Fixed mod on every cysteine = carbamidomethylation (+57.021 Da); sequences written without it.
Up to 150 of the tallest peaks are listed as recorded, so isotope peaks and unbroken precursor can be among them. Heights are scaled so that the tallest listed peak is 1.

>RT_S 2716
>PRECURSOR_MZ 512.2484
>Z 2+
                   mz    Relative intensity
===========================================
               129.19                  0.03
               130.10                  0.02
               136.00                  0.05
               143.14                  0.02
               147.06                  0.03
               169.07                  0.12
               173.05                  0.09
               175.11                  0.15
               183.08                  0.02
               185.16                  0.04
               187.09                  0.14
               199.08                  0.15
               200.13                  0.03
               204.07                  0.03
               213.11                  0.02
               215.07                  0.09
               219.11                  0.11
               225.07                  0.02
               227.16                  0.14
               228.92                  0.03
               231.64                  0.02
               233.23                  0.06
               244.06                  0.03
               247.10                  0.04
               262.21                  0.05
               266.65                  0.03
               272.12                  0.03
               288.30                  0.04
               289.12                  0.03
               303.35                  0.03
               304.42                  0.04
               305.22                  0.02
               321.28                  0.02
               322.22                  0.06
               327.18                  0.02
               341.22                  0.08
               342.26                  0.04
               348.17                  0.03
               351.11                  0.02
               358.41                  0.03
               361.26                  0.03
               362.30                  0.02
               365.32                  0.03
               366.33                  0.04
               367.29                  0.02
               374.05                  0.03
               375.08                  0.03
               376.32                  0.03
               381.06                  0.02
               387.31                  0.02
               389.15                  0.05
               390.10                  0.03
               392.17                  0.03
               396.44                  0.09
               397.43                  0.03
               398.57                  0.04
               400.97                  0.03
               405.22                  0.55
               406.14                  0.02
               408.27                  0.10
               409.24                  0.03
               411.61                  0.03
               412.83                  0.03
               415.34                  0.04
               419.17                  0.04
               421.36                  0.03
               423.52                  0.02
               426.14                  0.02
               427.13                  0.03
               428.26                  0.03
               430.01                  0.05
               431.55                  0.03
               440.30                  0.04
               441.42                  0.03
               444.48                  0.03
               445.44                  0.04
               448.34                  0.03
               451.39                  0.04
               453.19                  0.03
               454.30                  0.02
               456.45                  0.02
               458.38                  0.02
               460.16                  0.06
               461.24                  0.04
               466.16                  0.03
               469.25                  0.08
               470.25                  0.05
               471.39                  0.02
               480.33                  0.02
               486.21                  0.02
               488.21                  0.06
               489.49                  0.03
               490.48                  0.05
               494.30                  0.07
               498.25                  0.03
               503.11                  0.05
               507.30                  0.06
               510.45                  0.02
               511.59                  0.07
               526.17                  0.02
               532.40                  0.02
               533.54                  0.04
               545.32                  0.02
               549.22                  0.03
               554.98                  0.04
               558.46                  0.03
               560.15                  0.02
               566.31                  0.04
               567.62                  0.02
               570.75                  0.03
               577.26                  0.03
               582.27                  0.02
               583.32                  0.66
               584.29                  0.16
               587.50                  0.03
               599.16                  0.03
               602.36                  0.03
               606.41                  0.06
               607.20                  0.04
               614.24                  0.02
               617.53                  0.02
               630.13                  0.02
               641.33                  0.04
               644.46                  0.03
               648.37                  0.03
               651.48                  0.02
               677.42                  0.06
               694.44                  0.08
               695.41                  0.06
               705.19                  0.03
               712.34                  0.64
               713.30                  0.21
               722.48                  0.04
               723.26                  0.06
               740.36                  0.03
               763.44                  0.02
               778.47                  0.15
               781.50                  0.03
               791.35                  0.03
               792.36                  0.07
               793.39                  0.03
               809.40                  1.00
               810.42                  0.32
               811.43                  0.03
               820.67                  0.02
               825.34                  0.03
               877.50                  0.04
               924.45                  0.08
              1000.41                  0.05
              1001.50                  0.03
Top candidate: VDPENFFR
Reliability: near certain
Calculated monoisotopic mass: 1022.4821 Da | Precursor error: +0.1 ppm | Cleavages seen: 7 of 7 | Order not shown by the fragments: none
Ions assigned:
mz,ion
809.40,y6
583.32,y4
712.34,y5
405.22,y6^2
810.42,y6 M+1
713.30,y5 M+1
584.29,y4 M+1
175.11,y1
187.09,a2
215.07,b2
396.44,y6-18^2
469.25,y3
924.45,y7
322.22,y2
791.35,y6-18

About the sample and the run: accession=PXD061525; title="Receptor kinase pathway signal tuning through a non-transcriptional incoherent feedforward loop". This one is from Arabidopsis thaliana. Recorded for this sample: treatment: CLE45 peptide; material: roots; dose: 20 nM; time: 3 h treatment; extract: anti-GFP immunoprecipitate, gel lane 15-250 kDa. Peptides were produced with trypsin as the protease. The data come from Orbitrap Fusion. Fragment tolerance: 0.5 m/z.